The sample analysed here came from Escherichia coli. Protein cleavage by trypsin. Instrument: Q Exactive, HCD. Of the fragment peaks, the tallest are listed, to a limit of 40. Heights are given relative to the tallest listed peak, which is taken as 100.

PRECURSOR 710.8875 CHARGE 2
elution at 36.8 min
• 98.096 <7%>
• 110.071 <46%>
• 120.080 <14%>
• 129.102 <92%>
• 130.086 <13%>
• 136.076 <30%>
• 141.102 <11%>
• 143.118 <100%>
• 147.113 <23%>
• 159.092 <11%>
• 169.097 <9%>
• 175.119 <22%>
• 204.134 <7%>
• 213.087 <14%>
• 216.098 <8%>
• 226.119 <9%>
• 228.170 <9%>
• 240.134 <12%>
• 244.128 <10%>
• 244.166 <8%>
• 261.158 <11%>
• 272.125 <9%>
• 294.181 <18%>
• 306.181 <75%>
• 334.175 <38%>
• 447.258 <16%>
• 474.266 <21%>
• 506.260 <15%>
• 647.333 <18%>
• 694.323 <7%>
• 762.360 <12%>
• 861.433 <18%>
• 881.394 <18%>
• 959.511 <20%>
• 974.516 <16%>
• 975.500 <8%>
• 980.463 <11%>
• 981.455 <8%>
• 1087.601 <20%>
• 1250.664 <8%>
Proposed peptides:
#1 (+57.02)-LYLIVDKENEK, probability 0.75
Ion assignments: y1 = 147.113, y5 = 647.333, y6 = 762.360, y7 = 861.433, y8 = 974.516, y9 = 1087.601, y10 = 1250.664, b2 = 334.175, b3 = 447.258, y1-H2O = 129.102, y1-NH3 = 130.086, a1 = 143.118, a2 = 306.181, int(DK) = 244.128, imm. Y = 136.076